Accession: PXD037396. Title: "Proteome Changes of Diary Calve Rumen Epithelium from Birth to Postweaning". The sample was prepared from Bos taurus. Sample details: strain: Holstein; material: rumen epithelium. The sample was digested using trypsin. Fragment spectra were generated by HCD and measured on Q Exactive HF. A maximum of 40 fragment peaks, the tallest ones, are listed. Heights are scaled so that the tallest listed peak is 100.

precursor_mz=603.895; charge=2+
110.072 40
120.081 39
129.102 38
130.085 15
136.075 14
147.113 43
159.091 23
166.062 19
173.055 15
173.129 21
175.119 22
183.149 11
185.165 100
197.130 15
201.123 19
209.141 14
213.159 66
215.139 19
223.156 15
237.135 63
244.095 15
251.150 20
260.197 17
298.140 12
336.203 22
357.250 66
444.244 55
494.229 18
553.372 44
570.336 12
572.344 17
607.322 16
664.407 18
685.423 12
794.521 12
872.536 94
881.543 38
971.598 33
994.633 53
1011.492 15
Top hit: LVLSLQPVPLK [high]
Mods: none
Chemical formula: C58H103N13O14
Share of listed intensity explained: 42%
Backbone bonds with an ion: 7 of 10
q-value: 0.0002
From protein: p125 (XPC, E1BDJ1)
Neutral mass: 1205.775 Da
Order not fixed by the main ion series: L1-V2, L5-Q6, P7-V8
Annotated peaks: 147.113 y1 | 260.197 y2 | 357.250 y3 | 553.372 y5 | 794.521 y7 | 881.543 y8 | 994.633 y9 | 213.159 b2 | 129.102 y1-H2O | 130.085 y1-NH3 | 664.407 y6-NH3 | 185.165 a2